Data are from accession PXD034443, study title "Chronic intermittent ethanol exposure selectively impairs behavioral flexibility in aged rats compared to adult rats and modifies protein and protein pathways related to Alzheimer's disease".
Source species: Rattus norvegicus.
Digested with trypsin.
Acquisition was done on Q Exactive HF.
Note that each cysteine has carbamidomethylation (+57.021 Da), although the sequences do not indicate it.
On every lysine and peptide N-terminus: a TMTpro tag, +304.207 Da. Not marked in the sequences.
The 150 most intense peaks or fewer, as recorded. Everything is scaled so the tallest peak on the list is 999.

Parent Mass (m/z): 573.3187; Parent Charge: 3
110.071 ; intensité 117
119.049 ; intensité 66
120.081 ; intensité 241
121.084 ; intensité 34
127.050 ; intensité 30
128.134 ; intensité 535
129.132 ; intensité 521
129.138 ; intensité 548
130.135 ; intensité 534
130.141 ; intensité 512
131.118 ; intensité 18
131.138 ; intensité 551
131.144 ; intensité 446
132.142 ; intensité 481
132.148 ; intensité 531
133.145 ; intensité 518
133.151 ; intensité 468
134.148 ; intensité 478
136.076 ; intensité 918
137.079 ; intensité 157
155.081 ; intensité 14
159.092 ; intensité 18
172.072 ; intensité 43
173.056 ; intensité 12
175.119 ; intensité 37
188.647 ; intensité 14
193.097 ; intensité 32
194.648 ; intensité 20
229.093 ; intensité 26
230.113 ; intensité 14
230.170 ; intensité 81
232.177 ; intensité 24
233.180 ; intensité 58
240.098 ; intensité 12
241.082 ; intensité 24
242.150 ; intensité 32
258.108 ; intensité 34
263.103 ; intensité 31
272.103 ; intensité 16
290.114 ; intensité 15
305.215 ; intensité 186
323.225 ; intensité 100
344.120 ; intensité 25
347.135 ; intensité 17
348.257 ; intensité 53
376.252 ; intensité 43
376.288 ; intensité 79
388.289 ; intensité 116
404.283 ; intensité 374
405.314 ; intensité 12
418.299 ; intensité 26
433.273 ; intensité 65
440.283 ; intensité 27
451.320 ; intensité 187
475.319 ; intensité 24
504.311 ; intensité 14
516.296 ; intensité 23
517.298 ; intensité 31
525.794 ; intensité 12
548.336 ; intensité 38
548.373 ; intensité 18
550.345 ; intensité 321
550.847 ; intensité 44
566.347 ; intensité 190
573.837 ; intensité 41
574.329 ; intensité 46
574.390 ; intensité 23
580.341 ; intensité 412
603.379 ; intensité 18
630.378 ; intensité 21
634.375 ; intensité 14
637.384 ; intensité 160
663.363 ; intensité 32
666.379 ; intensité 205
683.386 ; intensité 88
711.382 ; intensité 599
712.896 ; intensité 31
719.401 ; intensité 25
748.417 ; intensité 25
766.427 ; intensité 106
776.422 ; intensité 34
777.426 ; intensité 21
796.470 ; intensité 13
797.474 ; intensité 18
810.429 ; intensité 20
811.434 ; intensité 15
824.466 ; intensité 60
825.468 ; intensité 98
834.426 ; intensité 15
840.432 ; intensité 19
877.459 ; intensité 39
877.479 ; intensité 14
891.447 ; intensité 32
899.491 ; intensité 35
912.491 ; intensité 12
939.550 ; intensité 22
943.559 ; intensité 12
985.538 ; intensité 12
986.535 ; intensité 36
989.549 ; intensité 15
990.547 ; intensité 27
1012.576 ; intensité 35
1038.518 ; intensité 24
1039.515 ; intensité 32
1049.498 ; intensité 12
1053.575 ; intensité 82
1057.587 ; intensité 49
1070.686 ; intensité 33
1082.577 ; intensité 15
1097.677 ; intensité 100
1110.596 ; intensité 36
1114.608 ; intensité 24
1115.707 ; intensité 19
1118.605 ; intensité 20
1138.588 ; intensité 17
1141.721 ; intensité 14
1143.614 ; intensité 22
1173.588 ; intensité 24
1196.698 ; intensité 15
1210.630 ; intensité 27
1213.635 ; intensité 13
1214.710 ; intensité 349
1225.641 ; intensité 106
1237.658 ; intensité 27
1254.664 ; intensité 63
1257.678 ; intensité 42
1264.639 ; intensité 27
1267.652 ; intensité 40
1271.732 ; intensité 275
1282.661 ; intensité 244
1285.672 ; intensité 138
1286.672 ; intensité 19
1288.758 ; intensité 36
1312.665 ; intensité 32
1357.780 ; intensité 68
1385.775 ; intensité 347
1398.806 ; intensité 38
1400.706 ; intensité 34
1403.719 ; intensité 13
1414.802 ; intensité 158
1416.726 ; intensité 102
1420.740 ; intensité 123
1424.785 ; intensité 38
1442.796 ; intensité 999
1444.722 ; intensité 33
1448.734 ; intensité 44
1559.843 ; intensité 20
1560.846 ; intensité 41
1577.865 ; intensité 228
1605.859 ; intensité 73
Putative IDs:
- AGFMLQEADK - confident
Modified residues: only the fixed ones | Monoisotopic mass: 1716.9366 Da | Precursor error: -1.3 ppm | Bond coverage: 9 of 9 | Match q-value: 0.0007 | Protein: Plastin 1 (Pls1, A0A0G2QC04) | Residues: 336-345 | Protein's organism: Rattus norvegicus | Measured neutral mass: 1716.934 Da | Order taken from the database: none
Peak annotations:
m/z 120.081: immonium F
m/z 121.084: immonium F M+1
m/z 128.134: reporter ion
m/z 129.132: reporter ion
m/z 129.138: reporter ion
m/z 130.135: reporter ion
m/z 130.141: reporter ion
m/z 131.138: reporter ion
m/z 131.144: reporter ion
m/z 132.142: reporter ion
m/z 132.148: reporter ion
m/z 133.145: reporter ion
m/z 133.151: reporter ion
m/z 134.148: reporter ion
m/z 305.215: intact tag
m/z 348.257: a1
m/z 376.252: b1
m/z 433.273: b2
m/z 451.320: y1
m/z 548.336: y2-H2O
m/z 566.347: y2
m/z 580.341: b3
m/z 637.384: y3
m/z 683.386: a4
m/z 711.382: b4
m/z 748.417: y4-H2O
m/z 766.427: y4
m/z 796.470: a5
m/z 824.466: b5
m/z 877.459: y5-NH3
m/z 990.547: y6-NH3
m/z 1285.672: y8
m/z 1286.672: y8 M+1